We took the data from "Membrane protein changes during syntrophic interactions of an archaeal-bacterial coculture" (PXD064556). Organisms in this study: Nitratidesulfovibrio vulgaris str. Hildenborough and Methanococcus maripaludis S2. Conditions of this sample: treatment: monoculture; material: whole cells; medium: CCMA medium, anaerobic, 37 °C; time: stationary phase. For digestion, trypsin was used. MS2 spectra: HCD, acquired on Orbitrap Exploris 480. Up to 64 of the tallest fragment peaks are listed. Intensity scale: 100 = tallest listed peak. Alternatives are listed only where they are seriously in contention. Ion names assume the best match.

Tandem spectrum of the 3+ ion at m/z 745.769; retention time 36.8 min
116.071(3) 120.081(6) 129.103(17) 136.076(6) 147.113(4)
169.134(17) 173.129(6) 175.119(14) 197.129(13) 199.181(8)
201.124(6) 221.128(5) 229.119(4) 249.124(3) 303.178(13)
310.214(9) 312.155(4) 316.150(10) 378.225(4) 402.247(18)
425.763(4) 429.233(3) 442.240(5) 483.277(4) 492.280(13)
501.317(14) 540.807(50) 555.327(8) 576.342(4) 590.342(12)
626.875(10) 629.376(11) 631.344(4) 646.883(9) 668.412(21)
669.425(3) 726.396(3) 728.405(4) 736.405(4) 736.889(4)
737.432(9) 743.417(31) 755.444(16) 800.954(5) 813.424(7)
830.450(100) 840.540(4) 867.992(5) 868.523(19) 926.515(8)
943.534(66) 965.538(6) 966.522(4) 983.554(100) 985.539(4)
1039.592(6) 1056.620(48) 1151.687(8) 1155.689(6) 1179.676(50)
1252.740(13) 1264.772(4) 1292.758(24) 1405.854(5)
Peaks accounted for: 983.554 is b9, 830.450 is y7, 943.534 is y8, 1179.676 is b11, 540.807 is b10++, 1056.620 is y9, 743.417 is y6, 1292.758 is b12, 668.412 is b6, 868.523 is b8, 402.247 is y3, 169.134 is internal-PV-CO, 755.444 is b7, 501.317 is y4, 175.119 is y1, 1252.740 is y11, 492.280 is b9++, 303.178 is y2, 197.129 is internal-PV, 590.342 is b11++, 629.376 is y5, 316.150 is internal-SLD, 626.875 is y11++, 646.883 is b12++, 310.214 is internal-PVL, 737.432 is b7-H2O, 555.327 is b5, 1151.687 is a11, 926.515 is y8-NH3, 813.424 is y7-NH3, 201.124 is internal-LS, 1155.689 is y10, 965.538 is b9-H2O, 173.129 is internal-LS-CO, 120.081 is b2-NH3++, 1039.592 is y9-NH3, 867.992 is b16++, 1405.854 is b13, 442.240 is b4, 312.155 is internal-DPV, 425.763 is b8-H2O++, 378.225 is b7++, 483.277 is b9-H2O++, 229.119 is internal-LD, 966.522 is b9-NH3, 1264.772 is a12, 429.233 is internal-LSLD, 726.396 is y6-NH3
Rank 1: RVGEILSLDPVLISNQVVQR
Posterior probability: 99%
Modifications: none; Formula: C98H171N29O30; Calculated mass: 2234.2747 Da; Share of listed intensity explained: 91%; Bonds covered: 16 of 19; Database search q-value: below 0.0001; Organism: Methanococcus maripaludis; Neutral mass: 2234.285 Da